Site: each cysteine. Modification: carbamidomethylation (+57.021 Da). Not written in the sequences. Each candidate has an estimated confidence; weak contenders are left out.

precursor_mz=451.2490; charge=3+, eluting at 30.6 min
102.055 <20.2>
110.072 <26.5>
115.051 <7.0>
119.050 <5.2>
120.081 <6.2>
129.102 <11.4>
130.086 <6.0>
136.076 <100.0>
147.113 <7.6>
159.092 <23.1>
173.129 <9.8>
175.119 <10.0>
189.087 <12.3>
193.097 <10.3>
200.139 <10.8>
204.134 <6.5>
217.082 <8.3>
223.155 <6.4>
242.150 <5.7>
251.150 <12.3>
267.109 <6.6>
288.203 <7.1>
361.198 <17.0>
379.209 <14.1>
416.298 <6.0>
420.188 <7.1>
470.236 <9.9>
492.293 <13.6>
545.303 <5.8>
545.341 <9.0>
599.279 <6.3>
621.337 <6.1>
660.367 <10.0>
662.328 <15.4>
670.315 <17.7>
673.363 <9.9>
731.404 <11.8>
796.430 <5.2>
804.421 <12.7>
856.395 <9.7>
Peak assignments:
m/z 102.055: E immonium
m/z 110.072: H immonium
m/z 129.102: y1-H2O
m/z 130.086: y1-NH3
m/z 147.113: y1
m/z 200.139: y3-NH3²⁺
m/z 223.155: a2
m/z 251.150: b2
m/z 361.198: b3-H2O
m/z 379.209: b3
m/z 416.298: y3
m/z 492.293: b4
m/z 545.341: y4
m/z 621.337: b5
m/z 660.367: y5
m/z 731.404: y6
Match: HLQLEADELRK, 99%
Mass error: -0.3 ppm; Intensity explained: 37%; From protein: Leucine rich repeat containing 47 (lrrc47, A0A8C4E8M6); Protein's organism: Dicentrarchus labrax; Precursor neutral mass: 1350.725 Da; Order not fixed by the main ion series: H1-L2, L9-R10
Likely co-fragmented peptide: GGYSEWAEHEGK (3+, m/z 450.53): b2 115.051, y2 204.134, y4 470.236, y5 599.279, y6 670.315, y7 856.395

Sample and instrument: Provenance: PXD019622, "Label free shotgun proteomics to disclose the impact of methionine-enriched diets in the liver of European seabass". The sample analysed here came from Dicentrarchus labrax. Conditions of this sample: material: liver; time: 85 days of feeding. The peptides come from proteins digested with trypsin. The instrument in this experiment was Q Exactive.